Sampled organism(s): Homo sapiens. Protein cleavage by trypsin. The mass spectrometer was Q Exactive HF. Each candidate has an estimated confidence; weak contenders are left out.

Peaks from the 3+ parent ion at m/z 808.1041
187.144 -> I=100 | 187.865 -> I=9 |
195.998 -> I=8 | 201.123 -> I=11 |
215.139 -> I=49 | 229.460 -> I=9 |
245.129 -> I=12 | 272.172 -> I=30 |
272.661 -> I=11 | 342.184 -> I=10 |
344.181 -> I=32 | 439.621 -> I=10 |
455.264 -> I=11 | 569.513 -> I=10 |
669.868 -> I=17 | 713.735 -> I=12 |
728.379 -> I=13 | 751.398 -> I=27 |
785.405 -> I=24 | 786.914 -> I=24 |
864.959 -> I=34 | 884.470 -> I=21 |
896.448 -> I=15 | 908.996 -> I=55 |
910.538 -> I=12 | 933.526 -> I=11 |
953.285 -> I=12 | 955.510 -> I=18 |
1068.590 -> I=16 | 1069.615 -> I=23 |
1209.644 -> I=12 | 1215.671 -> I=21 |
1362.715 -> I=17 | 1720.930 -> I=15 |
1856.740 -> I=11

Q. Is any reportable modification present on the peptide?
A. The answer is no.

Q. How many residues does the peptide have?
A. A total of 21 residues.

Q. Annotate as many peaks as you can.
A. a2 = 187.14 | b2 = 215.14 | internal-PF = 245.13 | y2 = 272.17 | internal-PPF = 342.18 | b3 = 344.18 | internal-PPFL = 455.26 | y6 = 728.38 | y7 = 785.41 | y8 = 884.47 | y16(2+) = 909.00 | y9 = 955.51 | y10 = 1068.59 | y11 = 1215.67 | y12 = 1362.72

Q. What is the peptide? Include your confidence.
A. TLEVYPPFLFFLAVGGVYHPR
Chance of being right: 99%
Also possible: n/a

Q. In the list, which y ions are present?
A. y2, y6, y7, y8, y9, y10, y11, y12 and y16.

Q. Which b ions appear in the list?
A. b2 and b3.

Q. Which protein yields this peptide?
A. Glutathione S-transferase 3, mitochondrial (MGST3, O14880), residues 64 to 84.

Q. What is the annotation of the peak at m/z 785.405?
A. Identity of m/z 785.405: y7 - the last 7 residues (GGVYHPR), charge 1+.